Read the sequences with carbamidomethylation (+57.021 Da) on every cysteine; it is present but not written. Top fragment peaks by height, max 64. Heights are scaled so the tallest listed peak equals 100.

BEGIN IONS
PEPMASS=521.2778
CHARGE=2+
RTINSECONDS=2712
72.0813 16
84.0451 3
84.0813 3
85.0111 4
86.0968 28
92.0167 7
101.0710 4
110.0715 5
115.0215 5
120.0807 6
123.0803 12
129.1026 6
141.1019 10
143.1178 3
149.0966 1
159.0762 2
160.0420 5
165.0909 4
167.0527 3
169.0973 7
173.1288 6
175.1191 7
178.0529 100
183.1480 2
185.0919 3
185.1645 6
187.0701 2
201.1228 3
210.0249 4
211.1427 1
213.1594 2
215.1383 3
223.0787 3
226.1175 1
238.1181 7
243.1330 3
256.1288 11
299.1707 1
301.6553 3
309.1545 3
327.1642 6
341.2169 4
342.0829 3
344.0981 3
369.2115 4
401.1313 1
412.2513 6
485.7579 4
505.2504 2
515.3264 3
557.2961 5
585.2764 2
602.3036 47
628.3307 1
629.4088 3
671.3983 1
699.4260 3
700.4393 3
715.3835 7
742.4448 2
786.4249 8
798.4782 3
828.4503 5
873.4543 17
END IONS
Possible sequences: {"APSALPGWSR": "99%"}
Modified residues: none | Chemical formula: C47H72N14O13 | Calculated monoisotopic mass: 1040.5403 Da | Share of listed intensity explained: 39% | Cleavages seen: 7 of 9 | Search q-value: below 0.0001 | From protein: Mycothiol-dependent maleylpyruvate isomerase (RAM_03965, A0A9R0U692) | Protein positions: 35-44 | Measured neutral mass: 1040.541 Da | Residues the ladder does not order: G7-S9
Identified fragments:
175.1191: y1 +R
505.2504: y4 +GWS
602.3036: y5 +P
301.6553: y5^2+
715.3835: y6 +L
786.4249: y7 +A
873.4543: y8 +S
485.7579: y9^2+ +P
169.0973: b2 +AP
256.1288: b3 +S
327.1642: b4 +A
585.2764: y5-NH3
238.1181: b3-H2O
309.1545: b4-H2O
141.1019: a2
299.1707: a4
369.2115: internal PSAL
86.0968: imm. L/I

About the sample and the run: Sample organism: Amycolatopsis mediterranei S699. Conditions of this sample: material: cells. The protein sample was treated with trypsin for digestion. Instrument used: Q Exactive.